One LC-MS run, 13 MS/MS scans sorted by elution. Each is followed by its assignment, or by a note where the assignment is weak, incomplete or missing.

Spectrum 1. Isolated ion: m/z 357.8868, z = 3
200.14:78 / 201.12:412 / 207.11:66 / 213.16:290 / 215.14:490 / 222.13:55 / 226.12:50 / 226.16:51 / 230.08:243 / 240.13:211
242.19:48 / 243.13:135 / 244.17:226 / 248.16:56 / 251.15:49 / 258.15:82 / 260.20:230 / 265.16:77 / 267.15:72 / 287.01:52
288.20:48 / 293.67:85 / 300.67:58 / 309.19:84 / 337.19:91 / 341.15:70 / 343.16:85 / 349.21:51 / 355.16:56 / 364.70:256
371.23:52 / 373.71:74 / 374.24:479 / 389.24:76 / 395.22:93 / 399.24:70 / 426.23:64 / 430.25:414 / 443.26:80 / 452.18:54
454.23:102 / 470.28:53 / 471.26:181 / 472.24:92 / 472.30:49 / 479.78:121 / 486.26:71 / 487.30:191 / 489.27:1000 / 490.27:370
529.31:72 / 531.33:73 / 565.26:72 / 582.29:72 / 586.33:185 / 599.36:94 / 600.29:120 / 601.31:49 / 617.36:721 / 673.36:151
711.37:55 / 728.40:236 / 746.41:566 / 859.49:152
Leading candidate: LVLEKN[Deamidated]NLK
Confidence: 90%
Other contenders: LVLEKNN[Deamidated]LK (5%)
Positional isomers that this scan does not fully resolve.
Peaks accounted for (first sequence):
b2 213.16
int. N[Deamidated]N 230.08
int. EK-H2O 240.13
y2-H2O 242.19
int. EK 258.15
y2 260.20
y5-NH3^2 300.67
y5^2 309.19
int. N[Deamidated]NL 343.16
y6-H2O^2 364.70
int. LEK 371.23
y6^2 373.71
y3 374.24
y7^2 430.25
y4-H2O 471.26
y4-NH3 472.24
y8^2 479.78
int. LEKN[Deamidated] 486.26
y4 489.27
y5 617.36
y6-H2O 728.40
y6 746.41
y7 859.49

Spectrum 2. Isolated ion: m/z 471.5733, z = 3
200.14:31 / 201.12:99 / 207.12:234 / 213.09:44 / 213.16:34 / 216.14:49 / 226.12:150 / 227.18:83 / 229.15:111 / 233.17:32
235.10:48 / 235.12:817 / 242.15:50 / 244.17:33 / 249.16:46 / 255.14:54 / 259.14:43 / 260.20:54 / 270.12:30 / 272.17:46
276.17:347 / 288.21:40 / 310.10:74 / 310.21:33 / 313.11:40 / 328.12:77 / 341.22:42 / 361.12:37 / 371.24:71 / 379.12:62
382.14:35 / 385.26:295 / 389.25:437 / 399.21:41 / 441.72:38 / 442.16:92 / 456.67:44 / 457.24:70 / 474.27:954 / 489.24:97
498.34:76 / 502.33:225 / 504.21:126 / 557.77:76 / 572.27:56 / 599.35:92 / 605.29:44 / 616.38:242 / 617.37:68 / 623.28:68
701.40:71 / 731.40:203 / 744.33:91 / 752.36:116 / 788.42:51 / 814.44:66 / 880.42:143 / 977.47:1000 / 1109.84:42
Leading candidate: SIPHPQYDPTTR picked at isotope +1
Confidence: 99%
Other contenders: nothing close
Peaks accounted for:
b2 201.12
y2-NH3 259.14
y2 276.17
y4-NH3 457.24
y4 474.27
y8^2 489.24
int. PQYD 504.21
y9^2 557.77
y5-NH3 572.27
y6 752.36
y7 880.42
y8 977.47

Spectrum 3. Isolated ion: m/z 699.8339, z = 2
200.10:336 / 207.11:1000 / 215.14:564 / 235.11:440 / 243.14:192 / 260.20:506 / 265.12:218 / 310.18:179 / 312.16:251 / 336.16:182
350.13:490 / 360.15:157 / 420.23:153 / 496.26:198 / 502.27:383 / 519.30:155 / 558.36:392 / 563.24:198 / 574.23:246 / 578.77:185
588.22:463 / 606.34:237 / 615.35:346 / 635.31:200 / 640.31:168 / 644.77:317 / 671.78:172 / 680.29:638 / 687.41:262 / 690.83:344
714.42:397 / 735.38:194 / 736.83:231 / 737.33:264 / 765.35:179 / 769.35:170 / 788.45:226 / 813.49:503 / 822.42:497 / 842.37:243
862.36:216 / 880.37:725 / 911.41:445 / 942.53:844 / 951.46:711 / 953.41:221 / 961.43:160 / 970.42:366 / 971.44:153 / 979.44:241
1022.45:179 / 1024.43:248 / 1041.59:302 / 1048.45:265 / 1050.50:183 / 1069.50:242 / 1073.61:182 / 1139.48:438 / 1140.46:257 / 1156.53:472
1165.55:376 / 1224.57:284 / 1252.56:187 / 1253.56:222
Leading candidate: ELSVQADDVC[Carbamidomethyl]LK plus a sodium ion in place of a proton (+21.982 Da), site not determined
Confidence: 90%
Other contenders: nothing close
Peaks accounted for:
a2 215.14
b2 243.14
y2 260.20
b3-H2O 312.16
y3 420.23
y4-NH3 502.27
y4 519.30
y10^2 578.77
y11^2 635.31
prec-H2O^2 690.83
b7 765.35
y7 842.37
b8-H2O 862.36
b8 880.37
y8-NH3 953.41
b9-H2O 961.43
y8 970.42
b9 979.44
y9 1069.50
b10 1139.48
y10 1156.53
b11 1252.56
b11 M+1 1253.56

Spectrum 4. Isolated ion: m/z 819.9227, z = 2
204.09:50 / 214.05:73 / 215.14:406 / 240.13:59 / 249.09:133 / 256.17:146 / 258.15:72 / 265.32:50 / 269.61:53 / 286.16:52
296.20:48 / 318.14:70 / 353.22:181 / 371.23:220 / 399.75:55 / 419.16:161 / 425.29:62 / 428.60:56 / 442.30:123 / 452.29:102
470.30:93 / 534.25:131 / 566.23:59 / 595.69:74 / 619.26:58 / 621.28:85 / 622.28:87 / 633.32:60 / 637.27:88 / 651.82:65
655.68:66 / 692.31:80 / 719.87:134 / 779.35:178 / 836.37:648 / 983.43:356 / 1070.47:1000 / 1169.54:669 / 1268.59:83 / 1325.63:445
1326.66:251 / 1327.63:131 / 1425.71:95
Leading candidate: TLVGVVSFGSASGC[Carbamidomethyl]QR[Methyl]
Confidence: 85%
Other contenders: other (15%)
Peaks accounted for:
b2 215.14
int. VGV 256.17
b3-H2O 296.20
b4-H2O 353.22
b4 371.23
a5 442.30
b5-H2O 452.29
b5 470.30
y4 534.25
y5 621.28
y6 692.31
y7 779.35
y8 836.37
y9 983.43
y10 1070.47
y11 1169.54
y12 1268.59
y13 1325.63

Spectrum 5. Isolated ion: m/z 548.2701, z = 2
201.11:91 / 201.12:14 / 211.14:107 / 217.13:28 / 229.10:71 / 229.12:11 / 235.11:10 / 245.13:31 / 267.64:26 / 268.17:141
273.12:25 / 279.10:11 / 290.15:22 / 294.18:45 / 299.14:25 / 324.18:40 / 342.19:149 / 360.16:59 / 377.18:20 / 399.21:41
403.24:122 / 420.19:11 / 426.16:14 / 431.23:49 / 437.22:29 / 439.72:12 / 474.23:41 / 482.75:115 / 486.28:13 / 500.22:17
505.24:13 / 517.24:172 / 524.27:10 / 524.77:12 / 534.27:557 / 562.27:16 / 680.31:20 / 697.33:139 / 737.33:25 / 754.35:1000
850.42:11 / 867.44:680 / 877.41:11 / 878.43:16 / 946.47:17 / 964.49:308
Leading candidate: MPLGYPFDR
Confidence: 99%
Other contenders: nothing close
Peaks accounted for:
a2 201.11
int. PL 211.14
int. PF-CO 217.13
b2 229.10
int. PF 245.13
y4^2 267.64
int. PLG 268.17
y2-NH3 273.12
y2 290.15
b3-H2O 324.18
b3 342.19
int. PFD 360.16
b4 399.21
y3-NH3 420.19
int. PLGY 431.23
y3 437.22
y8-NH3^2 474.23
y8^2 482.75
y4-NH3 517.24
y4 534.27
b5 562.27
y5-NH3 680.31
y5 697.33
y6-NH3 737.33
y6 754.35
y7 867.44
y8-H2O 946.47
y8 964.49

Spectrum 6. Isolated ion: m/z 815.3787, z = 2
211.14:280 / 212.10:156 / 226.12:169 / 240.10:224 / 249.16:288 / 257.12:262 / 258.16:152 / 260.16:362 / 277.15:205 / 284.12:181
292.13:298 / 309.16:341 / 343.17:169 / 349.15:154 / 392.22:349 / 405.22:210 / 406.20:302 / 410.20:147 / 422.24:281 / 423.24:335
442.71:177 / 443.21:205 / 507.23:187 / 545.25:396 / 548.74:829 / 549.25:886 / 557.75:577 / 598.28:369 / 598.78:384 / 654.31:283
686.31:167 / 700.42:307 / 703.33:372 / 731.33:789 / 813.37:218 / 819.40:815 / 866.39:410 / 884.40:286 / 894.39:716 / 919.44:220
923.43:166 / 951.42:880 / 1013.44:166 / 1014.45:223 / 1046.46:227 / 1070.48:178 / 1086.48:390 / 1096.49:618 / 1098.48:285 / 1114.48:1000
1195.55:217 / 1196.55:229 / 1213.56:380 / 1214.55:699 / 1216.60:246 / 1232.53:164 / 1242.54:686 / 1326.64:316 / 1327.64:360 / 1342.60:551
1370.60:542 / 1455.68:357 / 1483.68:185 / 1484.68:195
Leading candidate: RGEAMWYGYQQLQ
Confidence: 99%
Other contenders: nothing close
Peaks accounted for:
y2 260.16
b3 343.17
int. GYQ 349.15
b5 545.25
b9-H2O^2 548.74
b9-H2O^2 M+1 549.25
b9^2 557.75
a6 703.33
b6 731.33
a7 866.39
b7 894.39
a8 923.43
b8 951.42
a9 1086.48
b9 1114.48
b10 1242.54
a11 1342.60
b11 1370.60
a12 1455.68
b12 1483.68
b12 M+1 1484.68

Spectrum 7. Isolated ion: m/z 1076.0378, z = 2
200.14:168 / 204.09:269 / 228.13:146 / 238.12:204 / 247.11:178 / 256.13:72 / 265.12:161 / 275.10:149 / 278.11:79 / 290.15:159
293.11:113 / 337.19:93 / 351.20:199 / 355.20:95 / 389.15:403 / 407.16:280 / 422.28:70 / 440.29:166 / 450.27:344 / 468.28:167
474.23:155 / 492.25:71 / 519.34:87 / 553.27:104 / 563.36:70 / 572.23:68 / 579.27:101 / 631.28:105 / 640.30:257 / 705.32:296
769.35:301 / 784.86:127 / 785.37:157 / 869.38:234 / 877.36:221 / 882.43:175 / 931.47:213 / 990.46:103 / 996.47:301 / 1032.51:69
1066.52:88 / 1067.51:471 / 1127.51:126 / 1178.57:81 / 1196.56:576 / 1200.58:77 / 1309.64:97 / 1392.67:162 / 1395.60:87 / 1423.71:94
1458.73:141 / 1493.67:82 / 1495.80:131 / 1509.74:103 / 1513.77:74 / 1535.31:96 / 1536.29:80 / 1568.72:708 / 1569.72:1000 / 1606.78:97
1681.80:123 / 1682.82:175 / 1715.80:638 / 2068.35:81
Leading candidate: LGPTVIPAC[Carbamidomethyl]LHIGDSVNDDR picked at isotope +2
Confidence: 90%
Other contenders: nothing close
Peaks accounted for:
int. GPT-H2O 238.12
int. GPT 256.13
y2 290.15
b4-H2O 351.20
int. GPTV 355.20
a5 440.29
b5-H2O 450.27
b5 468.28
b6-H2O 563.36
int. PAC[Carbamidomethyl]LH 579.27
y6 705.32
y14^2 784.86
y14^2 M+1 785.37
y8 877.36
y9 990.46
prec-NH3^2 1066.52
y10 1127.51
y14 1568.72
y14 M+1 1569.72
y15 1681.80
y15 M+1 1682.82

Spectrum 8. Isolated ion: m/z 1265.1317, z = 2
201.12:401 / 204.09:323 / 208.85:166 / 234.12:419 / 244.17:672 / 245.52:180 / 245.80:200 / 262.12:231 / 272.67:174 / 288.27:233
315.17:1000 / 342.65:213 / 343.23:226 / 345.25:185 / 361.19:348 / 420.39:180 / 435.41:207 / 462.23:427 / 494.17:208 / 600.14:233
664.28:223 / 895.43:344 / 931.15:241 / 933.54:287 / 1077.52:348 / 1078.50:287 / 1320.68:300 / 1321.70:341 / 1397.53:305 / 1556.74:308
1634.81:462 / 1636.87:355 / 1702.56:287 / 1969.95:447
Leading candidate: SINFVGNYWQSNADLYEK[Carbamidomethyl]VPK
Confidence: 30%
Other contenders: SINFVGNYWQSNADLYE[Carbamidomethyl]KVPK (10%); other (60%)
Positional isomers that this scan does not fully resolve.
Peaks accounted for (first sequence):
b2 201.12
y2 244.17
b3 315.17
y3 343.23
int. NFV 361.19
b4 462.23
b8 895.43
y7 933.54
y11 1320.68
y11 M+1 1321.70
y13 1634.81

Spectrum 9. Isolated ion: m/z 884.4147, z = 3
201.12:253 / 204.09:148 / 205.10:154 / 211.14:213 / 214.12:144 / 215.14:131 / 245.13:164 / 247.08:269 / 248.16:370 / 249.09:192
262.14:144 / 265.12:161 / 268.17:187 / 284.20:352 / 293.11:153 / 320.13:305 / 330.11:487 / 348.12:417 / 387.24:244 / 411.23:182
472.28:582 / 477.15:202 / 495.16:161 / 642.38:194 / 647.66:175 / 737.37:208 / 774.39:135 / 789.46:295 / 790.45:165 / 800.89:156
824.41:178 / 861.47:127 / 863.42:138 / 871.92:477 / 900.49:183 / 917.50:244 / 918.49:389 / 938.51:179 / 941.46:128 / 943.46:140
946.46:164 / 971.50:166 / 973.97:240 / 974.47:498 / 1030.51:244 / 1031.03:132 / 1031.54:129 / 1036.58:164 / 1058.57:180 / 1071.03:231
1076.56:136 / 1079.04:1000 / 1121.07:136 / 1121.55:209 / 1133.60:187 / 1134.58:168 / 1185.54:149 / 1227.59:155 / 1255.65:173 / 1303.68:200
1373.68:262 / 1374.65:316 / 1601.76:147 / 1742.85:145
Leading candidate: MDTM[Oxidation]PLGFPFDRPIDETNFYTK
Confidence: 90%
Other contenders: nothing close
Peaks accounted for:
b2 247.08
y2 248.16
int. PLG 268.17
a3 320.13
b3-H2O 330.11
b3 348.12
y3 411.23
b4-H2O 477.15
b4 495.16
y14-NH3^2 863.42
y14^2 871.92
y16^2 973.97
y16^2 M+1 974.47
y17^2 1030.51
y18^2 1079.04
y10 1227.59
y14 1742.85

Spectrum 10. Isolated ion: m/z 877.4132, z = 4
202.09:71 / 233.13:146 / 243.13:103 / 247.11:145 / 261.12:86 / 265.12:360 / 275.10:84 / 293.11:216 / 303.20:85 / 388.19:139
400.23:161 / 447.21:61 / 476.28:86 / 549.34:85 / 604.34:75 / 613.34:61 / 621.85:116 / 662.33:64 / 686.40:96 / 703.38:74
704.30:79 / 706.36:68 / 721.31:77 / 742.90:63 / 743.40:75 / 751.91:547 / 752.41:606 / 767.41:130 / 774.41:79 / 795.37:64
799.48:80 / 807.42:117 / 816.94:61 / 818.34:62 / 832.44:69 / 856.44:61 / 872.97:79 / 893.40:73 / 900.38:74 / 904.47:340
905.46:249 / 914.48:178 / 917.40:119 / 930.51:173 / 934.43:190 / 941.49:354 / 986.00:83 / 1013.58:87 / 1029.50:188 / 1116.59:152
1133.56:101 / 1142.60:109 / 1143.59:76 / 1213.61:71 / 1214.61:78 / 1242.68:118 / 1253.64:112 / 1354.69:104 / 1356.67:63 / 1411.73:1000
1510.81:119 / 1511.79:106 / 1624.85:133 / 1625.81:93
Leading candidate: Q[Deamidated]YMPHGPVMNSEYYPGWLTHWGETLQQVR picked at isotope +1
Confidence: 80%
Other contenders: QYMPHGPVMN[Deamidated]SEYYPGWLTHWGETLQQVR picked at isotope +1 (5%); other (15%)
Peaks accounted for (first sequence):
a2 265.12
b2-H2O 275.10
b2 293.11
b8-H2O 893.40
y15^2 904.47
y8 930.51
y16^2 986.00
y9 1116.59
y10 1253.64
y11 1354.69

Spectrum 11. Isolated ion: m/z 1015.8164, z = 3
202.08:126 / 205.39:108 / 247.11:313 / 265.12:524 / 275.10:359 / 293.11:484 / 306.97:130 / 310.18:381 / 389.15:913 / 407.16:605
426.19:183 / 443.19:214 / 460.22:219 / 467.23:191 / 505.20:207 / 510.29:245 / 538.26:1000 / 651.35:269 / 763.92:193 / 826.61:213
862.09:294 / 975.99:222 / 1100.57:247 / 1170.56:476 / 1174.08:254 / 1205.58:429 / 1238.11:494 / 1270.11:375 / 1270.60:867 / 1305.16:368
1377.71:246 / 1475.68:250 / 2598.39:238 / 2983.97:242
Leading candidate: EYNVEANM[Oxidation]ESYTNREVVTEFLSLYK picked at isotope +1
Confidence: 90%
Other contenders: nothing close
Peaks accounted for:
a2 265.12
b2-H2O 275.10
b2 293.11
y2 310.18
b3-H2O 389.15
b3 407.16
y4 510.29
y20^2 1205.58
y21-CH4SO^2 1238.11
y21^2 1270.11

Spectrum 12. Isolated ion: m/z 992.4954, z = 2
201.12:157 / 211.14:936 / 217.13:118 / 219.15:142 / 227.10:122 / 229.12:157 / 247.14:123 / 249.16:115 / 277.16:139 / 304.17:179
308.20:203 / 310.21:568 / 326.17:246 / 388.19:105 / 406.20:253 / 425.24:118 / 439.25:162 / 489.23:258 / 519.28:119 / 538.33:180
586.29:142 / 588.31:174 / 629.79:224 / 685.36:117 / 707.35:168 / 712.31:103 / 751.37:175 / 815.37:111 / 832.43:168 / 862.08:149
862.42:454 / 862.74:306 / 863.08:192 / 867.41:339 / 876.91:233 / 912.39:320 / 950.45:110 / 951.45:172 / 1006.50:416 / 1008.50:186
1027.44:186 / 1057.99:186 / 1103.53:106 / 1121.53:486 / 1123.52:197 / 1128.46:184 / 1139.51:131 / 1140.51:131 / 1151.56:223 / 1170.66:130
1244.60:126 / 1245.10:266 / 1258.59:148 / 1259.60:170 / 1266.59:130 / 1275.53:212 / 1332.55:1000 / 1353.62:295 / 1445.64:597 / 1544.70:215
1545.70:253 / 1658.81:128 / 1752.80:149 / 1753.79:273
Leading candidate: DIPIVIGFTDAEC[Carbamidomethyl]ETFR picked at isotope +1
Confidence: 90%
Other contenders: nothing close
Peaks accounted for:
a2 201.12
b2 229.12
int. PIV 310.21
b3 326.17
y3-NH3 406.20
b4 439.25
b5 538.33
y5 712.31
y7 912.39
y9 1128.46
y10 1275.53
y11 1332.55
y12 1445.64
y13 1544.70
y13 M+1 1545.70

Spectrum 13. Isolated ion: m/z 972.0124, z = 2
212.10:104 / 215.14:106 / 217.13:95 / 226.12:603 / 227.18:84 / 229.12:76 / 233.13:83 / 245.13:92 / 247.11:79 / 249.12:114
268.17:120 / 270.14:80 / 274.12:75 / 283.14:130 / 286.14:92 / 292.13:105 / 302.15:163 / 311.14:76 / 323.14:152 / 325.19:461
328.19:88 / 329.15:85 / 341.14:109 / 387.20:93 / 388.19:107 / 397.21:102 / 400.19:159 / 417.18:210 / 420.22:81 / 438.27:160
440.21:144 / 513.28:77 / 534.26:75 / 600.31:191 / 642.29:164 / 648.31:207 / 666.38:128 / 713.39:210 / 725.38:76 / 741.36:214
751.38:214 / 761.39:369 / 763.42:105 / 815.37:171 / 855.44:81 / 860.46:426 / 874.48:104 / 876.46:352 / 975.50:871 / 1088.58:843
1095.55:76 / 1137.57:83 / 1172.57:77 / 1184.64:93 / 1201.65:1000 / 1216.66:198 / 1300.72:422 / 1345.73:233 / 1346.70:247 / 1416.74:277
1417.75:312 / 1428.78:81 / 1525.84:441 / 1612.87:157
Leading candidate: MGLDPQVLLDVLNNSSAR picked at isotope +1
Confidence: 99%
Other contenders: nothing close
Peaks accounted for:
int. PQ 226.12
int. LL 227.18
int. LD 229.12
int. GLD 286.14
b3 302.15
int. PQV 325.19
int. LDV 328.19
int. DPQ 341.14
b4 417.18
y4 420.22
int. PQVL 438.27
int. DPQV 440.21
y5 534.26
b6 642.29
y6 648.31
b7 741.36
y7 761.39
y14^2 763.42
y8 860.46
y9 975.50
y10 1088.58
y11-NH3 1184.64
y11 1201.65
y12 1300.72
y13 1428.78
y14 1525.84

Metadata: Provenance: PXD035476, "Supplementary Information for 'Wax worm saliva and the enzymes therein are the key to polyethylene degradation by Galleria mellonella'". The sample originates from Galleria mellonella. The sample: material: saliva; time: larva; medium: beeswax. Cleaved with trypsin. These spectra were measured on Q Exactive HF.